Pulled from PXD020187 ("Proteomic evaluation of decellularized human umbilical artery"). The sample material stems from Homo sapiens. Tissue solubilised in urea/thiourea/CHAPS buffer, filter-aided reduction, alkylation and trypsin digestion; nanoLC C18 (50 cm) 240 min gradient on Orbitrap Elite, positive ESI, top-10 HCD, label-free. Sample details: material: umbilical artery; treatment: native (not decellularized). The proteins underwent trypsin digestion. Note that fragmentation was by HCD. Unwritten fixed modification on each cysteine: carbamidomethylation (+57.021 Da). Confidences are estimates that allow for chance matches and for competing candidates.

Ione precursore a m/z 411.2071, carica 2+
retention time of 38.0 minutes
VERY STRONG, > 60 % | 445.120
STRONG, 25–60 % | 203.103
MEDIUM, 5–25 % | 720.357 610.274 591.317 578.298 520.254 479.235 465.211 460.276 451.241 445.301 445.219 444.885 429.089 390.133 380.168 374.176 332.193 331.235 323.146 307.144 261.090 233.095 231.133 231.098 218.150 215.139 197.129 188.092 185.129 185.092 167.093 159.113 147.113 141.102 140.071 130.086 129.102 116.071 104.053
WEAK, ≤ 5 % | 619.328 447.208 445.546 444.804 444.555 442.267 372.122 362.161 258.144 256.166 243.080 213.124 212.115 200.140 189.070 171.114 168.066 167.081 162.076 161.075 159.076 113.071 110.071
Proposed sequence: TEMEIAK
Reliability: 0.99
Modifications: none; Precursor mass error: -0.5 ppm; Share of listed intensity explained: 28%; Bonds covered: 6 of 6; Source protein: Leiomodin-1 (LMOD1, P29536); Residues: 433-439; Taxon: Homo sapiens; Measured neutral mass: 820.400 Da
Matched peaks:
m/z 104.053: immonium M
m/z 129.102: y(1)-H2O
m/z 130.086: y(1)-NH3
m/z 147.113: y(1)
m/z 200.140: y(2)-H2O
m/z 203.103: a(2)
m/z 218.150: y(2)
m/z 231.098: b(2)
m/z 331.235: y(3)
m/z 372.122: internal EME-H2O
m/z 374.176: internal MEI
m/z 390.133: internal EME
m/z 442.267: y(4)-H2O
m/z 460.276: y(4)
m/z 591.317: y(5)
m/z 720.357: y(6)